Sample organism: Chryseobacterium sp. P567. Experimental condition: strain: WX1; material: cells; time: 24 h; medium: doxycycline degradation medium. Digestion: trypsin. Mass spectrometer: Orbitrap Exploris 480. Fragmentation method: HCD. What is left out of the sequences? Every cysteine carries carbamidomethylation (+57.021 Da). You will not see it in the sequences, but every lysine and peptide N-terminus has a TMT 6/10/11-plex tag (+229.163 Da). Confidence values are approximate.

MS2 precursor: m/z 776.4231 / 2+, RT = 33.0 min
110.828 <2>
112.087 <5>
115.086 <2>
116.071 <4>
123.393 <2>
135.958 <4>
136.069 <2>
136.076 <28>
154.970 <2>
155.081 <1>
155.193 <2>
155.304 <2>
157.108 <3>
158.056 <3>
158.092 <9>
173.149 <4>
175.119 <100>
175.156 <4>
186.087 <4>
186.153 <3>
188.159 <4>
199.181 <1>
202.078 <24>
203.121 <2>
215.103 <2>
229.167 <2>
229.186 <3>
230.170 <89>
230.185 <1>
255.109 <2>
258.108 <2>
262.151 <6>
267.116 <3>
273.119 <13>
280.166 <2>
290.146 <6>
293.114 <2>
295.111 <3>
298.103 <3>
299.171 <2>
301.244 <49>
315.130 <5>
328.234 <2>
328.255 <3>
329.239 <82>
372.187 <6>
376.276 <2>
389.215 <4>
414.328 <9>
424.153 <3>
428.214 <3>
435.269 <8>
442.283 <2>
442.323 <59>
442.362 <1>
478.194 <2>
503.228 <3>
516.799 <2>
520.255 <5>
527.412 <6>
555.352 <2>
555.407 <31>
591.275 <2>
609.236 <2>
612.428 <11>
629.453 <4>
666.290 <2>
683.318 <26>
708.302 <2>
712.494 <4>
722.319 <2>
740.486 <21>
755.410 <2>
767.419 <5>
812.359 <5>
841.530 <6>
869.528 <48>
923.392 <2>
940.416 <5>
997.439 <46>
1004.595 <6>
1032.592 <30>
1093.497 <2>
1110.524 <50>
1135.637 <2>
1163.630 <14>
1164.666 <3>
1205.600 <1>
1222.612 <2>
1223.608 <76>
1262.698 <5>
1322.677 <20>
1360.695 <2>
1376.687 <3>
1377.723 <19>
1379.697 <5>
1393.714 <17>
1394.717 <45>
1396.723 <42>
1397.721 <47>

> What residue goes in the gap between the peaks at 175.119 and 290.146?
Taking the difference yields 115.027, in agreement with aspartate (D), residue mass 115.027.

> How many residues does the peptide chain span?
11 residues long.

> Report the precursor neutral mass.
Multiplying (m/z − 1.00728) by 2 gives a neutral mass of 1550.832 Da.

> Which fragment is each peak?
175.119 [y1 +R] | 290.146 [y2 +D] | 389.215 [y3 +V] | 520.255 [y4 +M] | 683.318 [y5 +Y] | 812.359 [y6 +E] | 940.416 [y7 +Q] | 997.439 [y8 +G] | 1110.524 [y9 +I] | 1223.608 [y10 +I] | 329.239 [b1 +V] | 442.323 [b2 +I] | 555.407 [b3 +I] | 612.428 [b4 +G] | 740.486 [b5 +Q] | 869.528 [b6 +E] | 1032.592 [b7 +Y] | 1163.630 [b8 +M] | 1262.698 [b9 +V] | 1377.723 [b10 +D] | 157.108 [y1-H2O] | 158.092 [y1-NH3] | 273.119 [y2-NH3] | 372.187 [y3-NH3] | 503.228 [y4-NH3] | 666.290 [y5-NH3] | 923.392 [y7-NH3] | 1093.497 [y9-NH3] | 1205.600 [y10-H2O] | 1360.695 [b10-NH3] | 301.244 [a1] | 414.328 [a2] | 527.412 [a3] | 712.494 [a5] | 841.530 [a6] | 1004.595 [a7] | 1135.637 [a8] | 767.419 [p-H2O++] | 186.087 [internal GQ] | 215.103 [internal VD] | 258.108 [internal QE] | 267.116 [internal YM-CO] | 293.114 [internal EY] | 295.111 [internal YM] | 299.171 [internal IGQ] | 315.130 [internal GQE] | 424.153 [internal EYM] | 428.214 [internal IGQE] | 478.194 [internal GQEY] | 112.087 [imm(R-NH3)] | 136.076 [imm(Y)] | 230.170 [intact tag]

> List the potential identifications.
VIIGQEYMVDR
Confidence: 0.99

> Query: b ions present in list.
b1, b2, b3, b4, b5, b6, b7, b8, b9 and b10.